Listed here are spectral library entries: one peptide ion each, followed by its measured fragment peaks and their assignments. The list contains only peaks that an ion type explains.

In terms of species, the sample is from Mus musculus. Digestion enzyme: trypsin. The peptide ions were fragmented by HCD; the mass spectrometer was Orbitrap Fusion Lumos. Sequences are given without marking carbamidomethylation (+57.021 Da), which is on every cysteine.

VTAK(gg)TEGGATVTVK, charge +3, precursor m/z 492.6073
(129.102 34.32%) y1-H2O
(147.112 30.57%) y1
(173.128 60.04%) a2
(183.113 17.96%) b2-H2O
(201.123 46.28%) b2
(347.229 37.39%) y3
(415.231 40.08%) internal TAK(gg)
(446.297 16.85%) y4
(547.346 34.82%) y5
(602.827 34.00%) y11++
(618.379 16.40%) y6
(638.348 22.72%) y12++
(675.400 17.70%) y7
(688.868 17.89%) y13++
(732.427 91.22%) y8
(861.467 38.68%) y9
(962.512 100.00%) y10
How sure: 99%

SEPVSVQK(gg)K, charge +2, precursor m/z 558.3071
(129.102 7.74%) y1-H2O
(147.112 4.35%) y1
(169.133 23.30%) internal PV-CO
(189.087 21.19%) a2
(197.128 20.36%) internal PV
(217.081 17.83%) b2
(314.135 4.48%) b3
(389.251 4.53%) y2
(441.266 4.26%) y7-H2O++
(450.267 100.00%) y7++
(499.297 4.79%) y3-H2O
(517.300 7.78%) y3
(616.372 8.50%) y4
(703.409 64.06%) y5
(753.427 3.80%) internal PVSVQK(gg)
(802.474 10.95%) y6
(899.534 35.69%) y7
How sure: 99%